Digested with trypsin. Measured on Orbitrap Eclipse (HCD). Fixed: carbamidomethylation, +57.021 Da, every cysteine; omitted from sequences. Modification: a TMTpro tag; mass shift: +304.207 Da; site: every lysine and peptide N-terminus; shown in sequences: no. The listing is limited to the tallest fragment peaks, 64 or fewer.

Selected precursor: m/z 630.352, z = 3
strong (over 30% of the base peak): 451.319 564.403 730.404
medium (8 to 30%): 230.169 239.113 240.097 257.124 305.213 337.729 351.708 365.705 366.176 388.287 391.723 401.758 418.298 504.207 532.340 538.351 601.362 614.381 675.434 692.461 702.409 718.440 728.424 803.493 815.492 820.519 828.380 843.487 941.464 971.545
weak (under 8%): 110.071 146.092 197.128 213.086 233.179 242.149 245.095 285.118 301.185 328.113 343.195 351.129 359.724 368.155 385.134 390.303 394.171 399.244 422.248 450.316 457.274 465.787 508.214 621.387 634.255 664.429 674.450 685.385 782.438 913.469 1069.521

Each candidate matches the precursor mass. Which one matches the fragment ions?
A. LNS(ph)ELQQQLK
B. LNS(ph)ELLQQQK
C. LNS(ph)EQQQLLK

Option A. b and y ion matches: 9 for A, 5 for B and 5 for C.

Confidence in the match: 99%
Peak labels:
451.319  y1 +K
564.403  y2 +L
692.461  y3 +Q
820.519  y4 +Q
418.298  b1 +L
532.340  b2 +N
828.380  b4 +S(ph)E
941.464  b5 +L
1069.521  b6 +Q
674.450  y3-18
675.434  y3-17
803.493  y4-17
601.362  b3-98
730.404  b4-98
843.487  b5-98
971.545  b6-98
390.303  a1
913.469  a5
242.149  int LQ
257.124  int QQ
305.213  cleaved tag